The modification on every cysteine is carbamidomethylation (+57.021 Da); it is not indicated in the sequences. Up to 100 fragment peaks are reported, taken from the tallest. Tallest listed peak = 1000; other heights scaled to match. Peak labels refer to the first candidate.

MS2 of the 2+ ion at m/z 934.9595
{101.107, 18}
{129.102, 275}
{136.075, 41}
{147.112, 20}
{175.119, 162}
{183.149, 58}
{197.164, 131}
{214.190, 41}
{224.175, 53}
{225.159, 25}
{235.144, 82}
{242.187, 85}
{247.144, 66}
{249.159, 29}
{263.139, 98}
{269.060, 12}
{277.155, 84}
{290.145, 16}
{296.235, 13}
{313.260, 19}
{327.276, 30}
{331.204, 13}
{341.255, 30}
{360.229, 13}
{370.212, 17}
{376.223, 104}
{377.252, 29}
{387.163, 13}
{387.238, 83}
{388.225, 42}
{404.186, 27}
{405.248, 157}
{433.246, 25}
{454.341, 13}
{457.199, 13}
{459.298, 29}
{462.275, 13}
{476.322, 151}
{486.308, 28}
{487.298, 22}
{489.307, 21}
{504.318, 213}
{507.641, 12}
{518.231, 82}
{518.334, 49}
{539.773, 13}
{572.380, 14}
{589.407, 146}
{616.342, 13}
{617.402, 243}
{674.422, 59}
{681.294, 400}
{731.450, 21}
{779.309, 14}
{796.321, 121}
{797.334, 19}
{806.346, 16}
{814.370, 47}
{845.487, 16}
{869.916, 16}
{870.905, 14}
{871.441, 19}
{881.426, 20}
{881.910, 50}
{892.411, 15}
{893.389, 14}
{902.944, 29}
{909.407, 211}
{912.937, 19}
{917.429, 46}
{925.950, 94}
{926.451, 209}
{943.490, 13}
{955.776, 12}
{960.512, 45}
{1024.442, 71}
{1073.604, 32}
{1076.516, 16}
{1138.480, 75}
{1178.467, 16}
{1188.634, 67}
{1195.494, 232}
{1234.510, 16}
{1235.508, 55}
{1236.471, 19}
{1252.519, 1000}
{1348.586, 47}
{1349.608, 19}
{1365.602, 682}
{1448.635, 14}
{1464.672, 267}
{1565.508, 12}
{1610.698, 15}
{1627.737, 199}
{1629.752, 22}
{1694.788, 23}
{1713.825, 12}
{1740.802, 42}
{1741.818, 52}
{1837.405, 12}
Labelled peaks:
  175.12 y(1)
  290.15 y(2)
  404.19 y(3)
  518.23 y(4)
  681.29 y(5)
  796.32 y(6)
  909.41 y(7)
  1024.44 y(8)
  1138.48 y(9)
  1195.49 y(10)
  1252.52 y(11)
  1365.60 y(12)
  1464.67 y(13)
  1627.74 y(14)
  814.37 y(14) 2+
  1740.80 y(15)
  870.91 y(15) 2+
  242.19 b(2)
  405.25 b(3)
  504.32 b(4)
  617.40 b(5)
  674.42 b(6)
  731.45 b(7)
  845.49 b(8)
  960.51 b(9)
  1073.60 b(10)
  1188.63 b(11)
  1694.79 b(15)
  387.16 y(3)-NH3
  1178.47 y(10)-NH3
  1234.51 y(11)-H2O
  1235.51 y(11)-NH3
  1348.59 y(12)-NH3
  1610.70 y(14)-NH3
  224.18 b(2)-H2O
  225.16 b(2)-NH3
  387.24 b(3)-H2O
  388.23 b(3)-NH3
  486.31 b(4)-H2O
  487.30 b(4)-NH3
  943.49 b(9)-NH3
  101.11 a(1)
  214.19 a(2)
  377.25 a(3)
  476.32 a(4)
  589.41 a(5)
  925.95 precursor-H2O 2+
  926.45 precursor-NH3 2+
  235.14 YV-CO internal
  249.16 LY-CO internal
  263.14 YV internal
  277.16 LY internal
  376.22 LYV internal
  433.25 YVLG internal
  489.31 LYVL internal
  136.08 Imm-Y
  1741.82 y(15) M+1
Hits:
1) KLYVLGGNDLDYNNDR: 99%
Modified residues: none
Elemental formula: C81H125N23O28
Monoisotopic mass: 1867.9064 Da
Bond coverage: 15 of 15
Neutral mass: 1867.904 Da
Order not fixed by the main ion series: none

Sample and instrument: Precursor fragmentation: HCD. The sample consists of synthetic peptides.